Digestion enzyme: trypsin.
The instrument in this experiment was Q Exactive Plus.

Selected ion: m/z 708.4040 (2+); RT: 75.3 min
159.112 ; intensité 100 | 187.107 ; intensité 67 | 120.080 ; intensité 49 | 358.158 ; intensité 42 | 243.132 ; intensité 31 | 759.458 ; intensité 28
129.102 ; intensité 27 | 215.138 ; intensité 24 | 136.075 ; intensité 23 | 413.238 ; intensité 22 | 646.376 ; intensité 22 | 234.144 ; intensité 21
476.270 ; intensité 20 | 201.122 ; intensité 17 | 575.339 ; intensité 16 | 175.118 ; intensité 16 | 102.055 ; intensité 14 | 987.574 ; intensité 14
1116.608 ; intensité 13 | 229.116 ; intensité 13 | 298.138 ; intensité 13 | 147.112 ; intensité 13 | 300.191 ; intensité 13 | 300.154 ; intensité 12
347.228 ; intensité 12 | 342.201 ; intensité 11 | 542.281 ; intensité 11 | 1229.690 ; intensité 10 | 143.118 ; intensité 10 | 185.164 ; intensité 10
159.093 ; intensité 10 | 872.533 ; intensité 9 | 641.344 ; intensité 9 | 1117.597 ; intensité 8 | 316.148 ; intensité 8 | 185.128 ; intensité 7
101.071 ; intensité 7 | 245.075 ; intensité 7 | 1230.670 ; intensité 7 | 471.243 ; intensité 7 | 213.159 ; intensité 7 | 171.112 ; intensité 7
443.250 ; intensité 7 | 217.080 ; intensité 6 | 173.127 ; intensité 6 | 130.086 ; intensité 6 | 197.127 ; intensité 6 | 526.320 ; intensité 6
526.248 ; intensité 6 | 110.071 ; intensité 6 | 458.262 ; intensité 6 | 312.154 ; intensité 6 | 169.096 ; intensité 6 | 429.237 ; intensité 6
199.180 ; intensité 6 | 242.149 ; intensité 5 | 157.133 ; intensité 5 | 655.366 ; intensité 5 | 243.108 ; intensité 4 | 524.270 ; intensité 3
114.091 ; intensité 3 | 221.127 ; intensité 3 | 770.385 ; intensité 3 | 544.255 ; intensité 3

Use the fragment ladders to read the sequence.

Precursor (2+) at m/z 708.4040: neutral mass 1414.793 Da.

y series, read from the C-terminus, starting from water plus a proton (19.018):
y1 147.112: +128.094 = K
y2 234.144: +87.032 = S
y3 347.228: +113.084 = L/I
y4 476.270: +129.042 = E
y5 575.339: +99.069 = V
y6 646.376: +71.037 = A
y7 759.458: +113.082 = L/I
y8 872.533: +113.075 = L/I
y9 987.574: +115.041 = D
y10 1116.608: +129.034 = E
y11 1229.690: +113.082 = L/I
Spacing between the final y ion and MH+: 186.11 = a gap consistent with S + V

The b series is read from the N-terminus and starts from a proton (1.007):
b2 187.107: +186.100 = a gap consistent with S + V
b3 300.191: +113.084 = L/I
b4 429.237: +129.046 = E
b5 544.255: +115.018 = D

Together the steps give [gap 186.100]LEDLLAVELSK, with each open stretch written as its mass. L is written for L/I.

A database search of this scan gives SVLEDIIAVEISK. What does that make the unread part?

186.100 = SV (calculated 186.100)
Its calculated mass is 1414.792 Da, and the precursor gives 1414.793.

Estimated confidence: firm, 99%
Ions assigned: 102.055 is E immonium, 129.102 is y1-H2O, 130.086 is y1-NH3, 143.118 is int(AV-CO), 147.112 is y1, 157.133 is int(IA-CO), 159.112 is a2, 169.096 is b2-H2O, 171.112 is int(AV), 173.127 is int(IS-CO), 185.128 is int(IA), 185.164 is int(VL-CO), 187.107 is b2, 201.122 is int(IS), 213.159 is int(VL), 215.138 is int(LE-CO), 217.080 is int(ED-CO), 229.116 is int(DI), 234.144 is y2, 243.132 is int(LE), 245.075 is int(ED), 300.154 is int(AVE), 300.191 is b3, 342.201 is int(VLE), 347.228 is y3, 358.158 is int(LED), 413.238 is int(DIIA), 429.237 is b4, 458.262 is y4-H2O, 471.243 is int(LEDI), 476.270 is y4, 526.248 is b5-H2O, 544.255 is b5, 575.339 is y5, 646.376 is y6, 759.458 is y7, 872.533 is y8, 987.574 is y9, 1116.608 is y10, 1229.690 is y11